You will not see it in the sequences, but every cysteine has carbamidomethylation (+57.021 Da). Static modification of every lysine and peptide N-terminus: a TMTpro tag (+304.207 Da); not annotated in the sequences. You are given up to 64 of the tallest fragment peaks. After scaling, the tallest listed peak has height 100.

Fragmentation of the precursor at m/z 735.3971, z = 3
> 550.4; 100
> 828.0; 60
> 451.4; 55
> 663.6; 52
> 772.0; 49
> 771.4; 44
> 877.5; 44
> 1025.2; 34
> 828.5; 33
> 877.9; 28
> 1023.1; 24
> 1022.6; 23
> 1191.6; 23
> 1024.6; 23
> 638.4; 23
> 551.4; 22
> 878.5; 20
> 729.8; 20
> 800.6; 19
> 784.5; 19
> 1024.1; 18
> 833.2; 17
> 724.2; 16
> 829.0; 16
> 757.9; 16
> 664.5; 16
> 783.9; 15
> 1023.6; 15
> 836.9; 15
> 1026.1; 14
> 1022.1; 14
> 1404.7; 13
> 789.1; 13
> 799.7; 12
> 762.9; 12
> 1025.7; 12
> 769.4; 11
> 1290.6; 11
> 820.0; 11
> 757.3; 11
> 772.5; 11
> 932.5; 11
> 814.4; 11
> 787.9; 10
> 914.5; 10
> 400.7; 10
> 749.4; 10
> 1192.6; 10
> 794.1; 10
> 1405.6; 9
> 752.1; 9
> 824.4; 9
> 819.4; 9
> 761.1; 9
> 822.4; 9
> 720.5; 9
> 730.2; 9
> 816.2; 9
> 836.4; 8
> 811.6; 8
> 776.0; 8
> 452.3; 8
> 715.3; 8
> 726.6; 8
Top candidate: AFDMYSGDVNHLVK (99%)
PTMs: only the fixed ones
Theoretical neutral mass: 2203.1593 Da
Bonds covered: 9 of 13
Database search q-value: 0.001
Neutral mass: 2203.169 Da
Residues whose order the peaks leave open: A1-D3, S6-D8
Peaks accounted for:
451.4: y1
452.3: y1 isotope
550.4: y2
551.4: y2 isotope
638.4: b3
663.6: y3
664.5: y3 isotope
769.4: b4
771.4: b11++
783.9: y11++
800.6: y4
828.0: b12++
877.5: b13++
914.5: y5 or b5-H2O
932.5: b5
1191.6: b8
1192.6: b8 isotope
1290.6: b9
1404.7: b10
1405.6: b10 isotope

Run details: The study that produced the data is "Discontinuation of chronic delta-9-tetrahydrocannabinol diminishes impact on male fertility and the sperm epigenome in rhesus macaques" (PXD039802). The specimen is from Macaca mulatta. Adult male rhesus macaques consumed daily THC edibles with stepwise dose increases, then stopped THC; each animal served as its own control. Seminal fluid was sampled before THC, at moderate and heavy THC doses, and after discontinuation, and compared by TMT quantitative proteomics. Recorded for this sample: run type: fraction series; material: seminal fluid; mixed conditions: pre-THC, moderate THC, heavy THC and post-discontinuation samples plus pooled reference. The digesting enzyme was trypsin. Acquisition instrument: Orbitrap Fusion. Fragment masses are of low resolution, good to about 0.5 m/z.